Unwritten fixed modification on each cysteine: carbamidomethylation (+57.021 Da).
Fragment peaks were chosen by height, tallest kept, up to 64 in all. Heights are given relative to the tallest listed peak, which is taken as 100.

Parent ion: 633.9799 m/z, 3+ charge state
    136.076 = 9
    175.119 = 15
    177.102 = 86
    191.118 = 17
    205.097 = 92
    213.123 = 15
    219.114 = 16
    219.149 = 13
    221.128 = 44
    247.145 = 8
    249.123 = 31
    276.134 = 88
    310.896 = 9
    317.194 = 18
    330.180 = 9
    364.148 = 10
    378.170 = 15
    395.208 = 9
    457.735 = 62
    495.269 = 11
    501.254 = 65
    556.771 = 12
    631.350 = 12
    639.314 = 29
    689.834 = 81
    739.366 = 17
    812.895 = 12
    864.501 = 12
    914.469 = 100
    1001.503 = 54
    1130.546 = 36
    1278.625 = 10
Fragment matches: y(1) = 175.119 | y(3) = 317.194 | y(6) = 631.350 | y(9) = 914.469 | y(9)++ = 457.735 | y(10) = 1001.503 | y(10)++ = 501.254 | y(11) = 1130.546 | y(12)++ = 639.314 | y(13)++ = 689.834 | y(14)++ = 739.366 | y(15)++ = 812.895 | b(2) = 205.097 | b(3) = 276.134 | y(11)-H2O++ = 556.771 | a(2) = 177.102 | internal FA-CO = 191.118 | internal FA = 219.114 | internal FV-CO = 219.149 | internal TF-CO = 221.128 | internal FV = 247.145 | internal TF = 249.123 | internal FES = 364.148
Interpretation: GFAFVTFESPADAKDAAR
Estimated probability: 0.99
Modifications: none | Elemental formula: C86H126N22O27 | Precursor mass error: +0.8 ppm | Bond coverage: 11 of 17 | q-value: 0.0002 | Order not fixed by the main ion series: G1-F2, P10-D12, A13-D15

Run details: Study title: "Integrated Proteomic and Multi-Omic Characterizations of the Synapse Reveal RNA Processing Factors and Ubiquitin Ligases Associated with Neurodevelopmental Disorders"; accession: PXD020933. Species in the dataset: Homo sapiens and Mus musculus. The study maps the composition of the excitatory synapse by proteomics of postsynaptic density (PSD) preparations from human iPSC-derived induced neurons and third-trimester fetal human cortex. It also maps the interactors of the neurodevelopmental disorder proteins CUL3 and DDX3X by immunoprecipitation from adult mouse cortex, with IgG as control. Cleaved with trypsin. Fragmentation was carried out by HCD, with Q Exactive as the instrument.